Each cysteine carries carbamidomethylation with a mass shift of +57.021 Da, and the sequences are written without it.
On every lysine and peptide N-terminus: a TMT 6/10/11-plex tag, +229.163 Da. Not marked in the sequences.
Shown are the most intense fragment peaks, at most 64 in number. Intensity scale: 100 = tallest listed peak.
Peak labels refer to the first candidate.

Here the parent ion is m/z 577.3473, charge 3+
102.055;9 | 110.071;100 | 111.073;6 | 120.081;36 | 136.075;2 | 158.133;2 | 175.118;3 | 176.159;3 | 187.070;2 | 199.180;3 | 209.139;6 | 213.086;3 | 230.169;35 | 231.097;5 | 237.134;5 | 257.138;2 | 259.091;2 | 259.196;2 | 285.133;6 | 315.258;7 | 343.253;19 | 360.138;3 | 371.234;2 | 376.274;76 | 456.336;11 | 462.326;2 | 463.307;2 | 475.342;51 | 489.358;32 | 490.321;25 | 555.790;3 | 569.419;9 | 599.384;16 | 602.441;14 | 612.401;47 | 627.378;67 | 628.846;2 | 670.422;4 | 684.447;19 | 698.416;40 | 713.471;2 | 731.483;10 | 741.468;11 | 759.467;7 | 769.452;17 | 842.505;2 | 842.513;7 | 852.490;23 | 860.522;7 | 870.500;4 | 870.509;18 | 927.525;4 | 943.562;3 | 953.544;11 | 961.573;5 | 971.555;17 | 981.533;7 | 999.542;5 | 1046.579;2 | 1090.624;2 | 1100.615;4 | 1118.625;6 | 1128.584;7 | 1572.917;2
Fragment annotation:
376.274  y1 +K
489.358  y2 +L
602.441  y3 +L
731.483  y4 +E
860.522  y5 +E
961.573  y6 +T
343.253  b1 +L
490.321  b2 +F
627.378  b3 +H
698.416  b4 +A
769.452  b5 +A
870.500  b6 +T
999.542  b7 +E
1128.584  b8 +E
713.471  y4-H2O
842.513  y5-H2O
943.562  y6-H2O
852.490  b6-H2O
981.533  b7-H2O
555.790  b8-H2O^2
315.258  a1
462.326  a2
599.384  a3
670.422  a4
842.505  a6
213.086  internal TE-H2O
231.097  internal TE
257.138  internal FH-CO
259.091  internal EE
285.133  internal FH
360.138  internal TEE
102.055  imm E
110.071  imm H
120.081  imm F
230.169  intact tag
111.073  imm H M+1
Interpretation: LFHAATEELLK (99%)
Elemental formula: C75[13C]8H134N16[15N]2O21 | Precursor error: +1.2 ppm | Intensity explained: 70% | Bonds covered: 10 of 10 | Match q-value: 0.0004 | From protein: dual-specificity kinase (NEMVEDRAFT_v1g240002, A7RQM9) | Location: 423-433 | Order not fixed by the main ion series: none

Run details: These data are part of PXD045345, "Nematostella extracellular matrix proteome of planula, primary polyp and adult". organism=Nematostella vectensis. Recorded for this sample: material: decellularized mesoglea (extracellular matrix). The proteins had been digested by trypsin. MS/MS acquired on Q Exactive.